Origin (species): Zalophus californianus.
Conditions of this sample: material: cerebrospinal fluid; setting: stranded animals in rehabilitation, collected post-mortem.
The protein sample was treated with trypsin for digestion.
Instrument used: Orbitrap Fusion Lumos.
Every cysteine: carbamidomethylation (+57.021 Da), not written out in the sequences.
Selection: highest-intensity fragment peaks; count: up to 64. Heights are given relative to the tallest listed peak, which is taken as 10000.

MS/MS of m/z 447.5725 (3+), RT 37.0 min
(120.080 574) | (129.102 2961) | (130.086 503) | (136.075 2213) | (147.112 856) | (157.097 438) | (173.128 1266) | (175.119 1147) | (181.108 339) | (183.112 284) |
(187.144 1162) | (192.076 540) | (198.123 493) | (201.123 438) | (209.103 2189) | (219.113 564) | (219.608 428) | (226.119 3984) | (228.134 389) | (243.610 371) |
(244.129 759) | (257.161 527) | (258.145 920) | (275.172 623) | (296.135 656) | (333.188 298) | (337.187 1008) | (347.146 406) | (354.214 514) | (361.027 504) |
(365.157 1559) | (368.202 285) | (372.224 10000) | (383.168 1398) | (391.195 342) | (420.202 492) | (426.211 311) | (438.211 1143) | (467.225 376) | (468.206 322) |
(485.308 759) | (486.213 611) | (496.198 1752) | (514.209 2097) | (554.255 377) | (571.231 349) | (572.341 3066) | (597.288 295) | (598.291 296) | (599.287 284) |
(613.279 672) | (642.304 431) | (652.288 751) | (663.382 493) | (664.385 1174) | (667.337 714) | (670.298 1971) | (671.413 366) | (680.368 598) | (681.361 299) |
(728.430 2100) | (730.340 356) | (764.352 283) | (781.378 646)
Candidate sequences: {"AHSSMVGVSLPQK": "99%"}
Mods: none | Formula: C57H97N17O18S | Calculated mass: 1339.6918 Da | Error: +2.9 ppm | Matched intensity: 70% | Bonds covered: 11 of 12 | From protein: Phosphoglycerate kinase (PGK1, A0A6J2E8T3) | Precursor neutral mass: 1339.696 Da
Fragment assignments: 129.10 is y1-H2O+; 130.09 is y1-NH3+; 147.11 is y1+; 157.10 is internal VG; 173.13 is internal SL-CO; 181.11 is a2+; 183.11 is internal SL-H2O; 198.12 is internal PQ-CO; 201.12 is internal SL; 209.10 is b2+; 226.12 is internal PQ; 244.13 is internal GVS; 257.16 is y2-H2O+; 258.15 is y2-NH3+; 275.17 is y2+; 296.14 is b3+; 354.21 is y3-H2O+; 365.16 is b4-H2O+; 372.22 is y3+; 383.17 is b4+; 485.31 is y4+; 486.21 is a5+; 496.20 is b5-H2O+; 514.21 is b5+; 572.34 is y5+; 613.28 is b6+; 642.30 is a7+; 652.29 is b7-H2O+; 670.30 is b7+; 671.41 is y6+; 728.43 is y7+